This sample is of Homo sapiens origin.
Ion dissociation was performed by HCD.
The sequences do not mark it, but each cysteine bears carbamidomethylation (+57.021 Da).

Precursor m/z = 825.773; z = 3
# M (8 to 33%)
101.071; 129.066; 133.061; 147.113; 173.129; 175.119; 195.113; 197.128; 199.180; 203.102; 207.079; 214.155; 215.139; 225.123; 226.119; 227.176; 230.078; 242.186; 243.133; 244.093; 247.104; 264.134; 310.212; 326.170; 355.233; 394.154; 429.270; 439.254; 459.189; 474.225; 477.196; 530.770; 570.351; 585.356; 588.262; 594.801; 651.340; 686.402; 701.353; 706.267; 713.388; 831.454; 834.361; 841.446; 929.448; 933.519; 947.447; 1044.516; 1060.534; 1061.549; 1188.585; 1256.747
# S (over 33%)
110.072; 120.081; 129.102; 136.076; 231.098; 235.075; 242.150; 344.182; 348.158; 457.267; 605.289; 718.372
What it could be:
  M[+15.9949]SLENDKILQIITELIKTENN | 99%
PTMs: oxidation on M1; Calculated mass: 2474.2938 Da; Matched intensity: 69%; Bonds covered: 15 of 20; Protein: ATP-dependent RNA helicase DHX29 (DHX29, Q7Z478); Observed mass: 2474.297 Da
Peak labels: y5 (605.289) | int ITE (344.182) | int TE (231.098) | b2 (235.075) | y6 (718.372) | int LQ (242.150) | b3 (348.158) | int IITE (457.267) | y9 (1061.549) | b8 (947.447) | Imm-Q (101.071) | b10 2+ (594.801) | int IL-CO (199.180) | y5-NH3 (588.262) | y7 (831.454) | y2 (247.104) | b10 (1188.585) | int IT (215.139) | int TE-CO (203.102) | y1 (133.061) | b9 (1060.534) | b4 (477.196) | int KI (242.186) | y2-NH3 (230.078) | int IT-H2O (197.128) | a2 (207.079) | int LE (243.133) | y6-NH3 (701.353) | y9-NH3 (1044.516) | int IL (227.176) | int ILQ (355.233) | b6 (706.267) | int LQ-CO (214.155) | int ITE-H2O (326.170) | b11 2+ (651.340) | b9 2+ (530.770) | b8-H2O (929.448) | b8 2+ (474.225) | int EN (244.093) | int LE-H2O (225.123) | b7 (834.361) | b4-H2O (459.189)